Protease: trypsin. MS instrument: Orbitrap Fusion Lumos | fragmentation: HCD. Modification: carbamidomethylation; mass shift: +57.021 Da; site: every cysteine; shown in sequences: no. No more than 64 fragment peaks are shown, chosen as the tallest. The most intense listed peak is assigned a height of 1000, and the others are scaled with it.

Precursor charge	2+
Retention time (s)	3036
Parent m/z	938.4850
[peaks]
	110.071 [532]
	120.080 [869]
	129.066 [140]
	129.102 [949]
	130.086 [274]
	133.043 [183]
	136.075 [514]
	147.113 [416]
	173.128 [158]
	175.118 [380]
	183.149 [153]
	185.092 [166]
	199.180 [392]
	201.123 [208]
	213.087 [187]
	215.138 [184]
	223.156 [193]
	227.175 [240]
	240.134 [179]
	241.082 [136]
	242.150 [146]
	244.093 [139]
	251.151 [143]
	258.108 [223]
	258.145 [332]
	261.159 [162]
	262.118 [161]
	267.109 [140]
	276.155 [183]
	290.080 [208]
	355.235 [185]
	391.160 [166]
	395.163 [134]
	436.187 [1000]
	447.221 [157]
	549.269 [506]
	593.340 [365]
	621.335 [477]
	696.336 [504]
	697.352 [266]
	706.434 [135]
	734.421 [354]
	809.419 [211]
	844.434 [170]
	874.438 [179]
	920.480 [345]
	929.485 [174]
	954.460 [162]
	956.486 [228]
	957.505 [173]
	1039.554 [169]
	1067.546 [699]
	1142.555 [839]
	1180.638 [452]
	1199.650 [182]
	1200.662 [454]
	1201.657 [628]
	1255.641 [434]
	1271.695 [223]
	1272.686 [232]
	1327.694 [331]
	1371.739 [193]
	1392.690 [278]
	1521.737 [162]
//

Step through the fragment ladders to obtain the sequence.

Precursor neutral mass is 1874.955 Da (m/z 938.4850, charge state 2+).

Beginning at water plus a proton (19.018), read the y ions from the C-terminus:
y1 147.113: +128.095 = K
y2 276.155: +129.042 = E
y3 436.187: +160.032 = C(+57.02)
y4 549.269: +113.082 = L/I
y5 696.336: +147.067 = F
y6 809.419: +113.083 = L/I
y7 956.486: +147.067 = F
y ion 1142.555: +186.069 = a gap, perhaps W, or A + D, or E + G
y ion 1255.641: +113.086 = L/I
y ion 1392.690: +137.049 = H
y ion 1521.737: +129.047 = E
From the end of the y ladder to the whole peptide (MH+): 354.23 = a stretch of undetermined residues

b ions read from the N-terminal end; the starting point is a proton (1.007):
b2 227.175: +226.168 = tentatively L/I + L/I
b3 355.235: +128.060 = Q
b5 621.335: +266.100 = a gap, perhaps E + H
b6 734.421: +113.086 = L/I
b8 920.480: +186.059 = a gap, perhaps A + D, or E + G
b9 1067.546: +147.066 = F
b10 1180.638: +113.092 = L/I
b11 1327.694: +147.056 = F

Reading, N- to C-terminus: [226.168]QEHL[186.059]FLFLCEK (unresolved stretches are given as masses). Leu and Ile weigh the same, so both are written L.

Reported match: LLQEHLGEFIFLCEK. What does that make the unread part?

The gap of 226.168 is LL, calculated 226.168.
The gap of 186.059 is GE, calculated 186.064.
Total: 1874.960 Da calculated, 1874.955 Da from the precursor.

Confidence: high
Annotated peaks: 436.187: y3 | 129.102: y1-H2O | 120.080: imm(F) | 1142.555: y9 | 1067.546: b9 | 110.071: imm(H) | 549.269: y4 | 696.336: y5 | 621.335: b5 | 1180.638: b10 | 1255.641: y10 | 147.113: y1 | 199.180: a2 | 593.340: a5 | 734.421: b6 | 920.480: b8 | 258.145: y2-H2O | 1327.694: b11 | 1392.690: y11 | 130.086: y1-NH3 | 227.175: b2 | 956.486: y7 | 258.108: QE internal | 809.419: y6 | 290.080: CE internal | 223.156: HL-CO internal | 355.235: b3 | 133.043: imm(C(cam)) | 276.155: y2 | 929.485: parent-H2O++ | 1039.554: a9 | 1521.737: y12 | 261.159: FI internal | 447.221: LGEF internal | 242.150: LQ internal | 251.151: HL internal | 267.109: EH internal